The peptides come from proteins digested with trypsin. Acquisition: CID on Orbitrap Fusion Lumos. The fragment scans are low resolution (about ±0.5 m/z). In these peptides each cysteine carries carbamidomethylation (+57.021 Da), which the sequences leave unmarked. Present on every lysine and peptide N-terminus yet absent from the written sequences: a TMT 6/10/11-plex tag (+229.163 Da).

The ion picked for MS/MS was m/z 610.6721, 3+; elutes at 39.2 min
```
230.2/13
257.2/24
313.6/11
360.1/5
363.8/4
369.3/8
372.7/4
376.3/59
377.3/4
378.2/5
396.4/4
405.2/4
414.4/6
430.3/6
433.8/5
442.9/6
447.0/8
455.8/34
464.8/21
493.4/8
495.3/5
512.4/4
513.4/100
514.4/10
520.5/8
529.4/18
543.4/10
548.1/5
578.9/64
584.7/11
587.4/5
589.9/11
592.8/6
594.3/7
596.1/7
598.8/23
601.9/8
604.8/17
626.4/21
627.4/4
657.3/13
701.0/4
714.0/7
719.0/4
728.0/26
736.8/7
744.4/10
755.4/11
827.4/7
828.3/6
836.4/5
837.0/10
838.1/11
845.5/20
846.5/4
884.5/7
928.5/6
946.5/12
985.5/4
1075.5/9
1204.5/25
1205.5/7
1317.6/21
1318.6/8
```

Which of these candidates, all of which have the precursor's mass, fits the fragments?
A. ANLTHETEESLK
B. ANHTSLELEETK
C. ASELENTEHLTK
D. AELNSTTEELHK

AELNSTTEELHK, option D. b and y ions matched: 3 for A, 3 for B, 5 for C and 23 for D.

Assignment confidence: 99%
Peak labels: 376.3 -> y(1), 513.4 -> y(2), 257.2 -> y(2)++, 626.4 -> y(3), 313.6 -> y(3)++, 755.4 -> y(4), 378.2 -> y(4)++, 884.5 -> y(5), 442.9 -> y(5)++, 985.5 -> y(6), 493.4 -> y(6)++, 587.4 -> y(8)++, 701.0 -> y(10)++, 430.3 -> b(2), 543.4 -> b(3), 657.3 -> b(4), 744.4 -> b(5), 845.5 -> b(6), 946.5 -> b(7), 1075.5 -> b(8), 1204.5 -> b(9), 1317.6 -> b(10), 728.0 -> b(11)++, 495.3 -> y(2)-H2O, 414.4 -> b(6)-H2O++, 928.5 -> b(7)-H2O, 464.8 -> b(7)-H2O++, 529.4 -> b(8)-H2O++, 604.8 -> p-H2O+++, 377.3 -> y(1) isotope, 514.4 -> y(2) isotope, 627.4 -> y(3) isotope, 846.5 -> b(6) isotope, 1205.5 -> b(9) isotope, 1318.6 -> b(10) isotope